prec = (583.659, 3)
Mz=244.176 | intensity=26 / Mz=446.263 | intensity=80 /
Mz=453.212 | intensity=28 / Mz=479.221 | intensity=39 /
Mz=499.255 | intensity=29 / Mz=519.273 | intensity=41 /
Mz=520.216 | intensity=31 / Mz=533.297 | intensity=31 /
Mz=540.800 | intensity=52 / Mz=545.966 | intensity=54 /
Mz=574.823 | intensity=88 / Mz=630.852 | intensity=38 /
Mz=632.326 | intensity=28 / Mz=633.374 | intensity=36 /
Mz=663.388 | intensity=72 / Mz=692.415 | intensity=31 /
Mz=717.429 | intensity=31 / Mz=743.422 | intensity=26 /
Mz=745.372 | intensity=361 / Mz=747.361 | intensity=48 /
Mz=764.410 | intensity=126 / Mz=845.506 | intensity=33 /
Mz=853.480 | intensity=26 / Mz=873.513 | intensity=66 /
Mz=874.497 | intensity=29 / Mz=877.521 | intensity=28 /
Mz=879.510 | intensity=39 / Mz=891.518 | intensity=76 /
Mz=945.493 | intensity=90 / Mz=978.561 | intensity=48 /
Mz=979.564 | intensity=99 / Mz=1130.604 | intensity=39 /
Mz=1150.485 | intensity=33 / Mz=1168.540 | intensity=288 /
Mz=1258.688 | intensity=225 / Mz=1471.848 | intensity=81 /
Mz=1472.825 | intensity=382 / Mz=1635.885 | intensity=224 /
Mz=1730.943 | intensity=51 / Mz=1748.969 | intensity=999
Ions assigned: b7++ (446.263) | y4 (519.273) | y13+++ (545.966) | y6 (745.372) | b7-H2O (873.513) | b7-NH3 (874.497) | b7 (891.518) | y8 (945.493) | y11 (1258.688) | y12 (1472.825) | y13 (1635.885) | prec (1748.969)
Putative peptide: IYK(hib)SLLSLPEKEDK (about even, 60%)

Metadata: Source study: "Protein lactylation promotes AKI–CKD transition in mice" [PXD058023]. Sample: Mus musculus. Conditions of this sample: material: kidney. Protein cleavage by trypsin. Run on timsTOF Pro. Peaks come from MaxQuant's processed lists, in which most multiply charged fragments are given as 1+.